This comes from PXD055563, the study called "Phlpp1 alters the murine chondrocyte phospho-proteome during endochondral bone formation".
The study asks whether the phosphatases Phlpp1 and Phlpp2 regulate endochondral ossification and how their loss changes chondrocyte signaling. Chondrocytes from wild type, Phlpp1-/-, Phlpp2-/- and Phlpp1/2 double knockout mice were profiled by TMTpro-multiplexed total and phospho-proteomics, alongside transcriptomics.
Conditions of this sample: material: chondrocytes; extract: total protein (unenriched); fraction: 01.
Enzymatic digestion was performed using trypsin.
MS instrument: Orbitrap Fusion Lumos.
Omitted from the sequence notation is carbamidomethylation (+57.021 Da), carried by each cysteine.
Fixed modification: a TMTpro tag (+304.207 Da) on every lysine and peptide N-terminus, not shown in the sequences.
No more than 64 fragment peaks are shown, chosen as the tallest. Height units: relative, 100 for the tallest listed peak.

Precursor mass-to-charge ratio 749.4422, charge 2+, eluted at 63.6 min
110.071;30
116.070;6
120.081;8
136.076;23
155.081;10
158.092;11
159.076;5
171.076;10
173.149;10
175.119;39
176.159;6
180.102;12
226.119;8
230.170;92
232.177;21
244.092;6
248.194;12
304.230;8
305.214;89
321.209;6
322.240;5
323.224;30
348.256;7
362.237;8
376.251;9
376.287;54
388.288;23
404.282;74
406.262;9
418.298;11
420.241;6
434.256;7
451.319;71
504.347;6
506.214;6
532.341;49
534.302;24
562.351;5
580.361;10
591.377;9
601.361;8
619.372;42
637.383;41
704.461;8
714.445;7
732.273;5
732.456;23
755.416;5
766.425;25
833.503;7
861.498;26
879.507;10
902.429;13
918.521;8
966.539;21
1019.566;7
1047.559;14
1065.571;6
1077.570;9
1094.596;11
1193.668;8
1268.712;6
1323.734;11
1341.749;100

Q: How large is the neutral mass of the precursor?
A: 1496.870 Da, found by subtracting 1.00728 from the m/z and multiplying the difference by 2.

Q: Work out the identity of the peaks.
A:
451.319 y1 +K
580.361 y2 +E
637.383 y3 +G
766.425 y4 +E
879.507 y5 +L
966.539 y6 +S
1094.596 y7 +Q
404.282 b1 +V
532.341 b2 +Q
619.372 b3 +S
732.456 b4 +L
861.498 b5 +E
918.521 b6 +G
1047.559 b7 +E
562.351 y2-H2O
1077.570 y7-NH3
601.361 b3-H2O
714.445 b4-H2O
376.287 a1
504.347 a2
591.377 a3
704.461 a4
833.503 a5
1019.566 a7
305.214 whole tag

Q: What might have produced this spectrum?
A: VQSLEGEK (firm, 99%)

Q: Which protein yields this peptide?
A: Microtubule-associated protein 1B (Map1b, P14873), residues 1766 to 1773.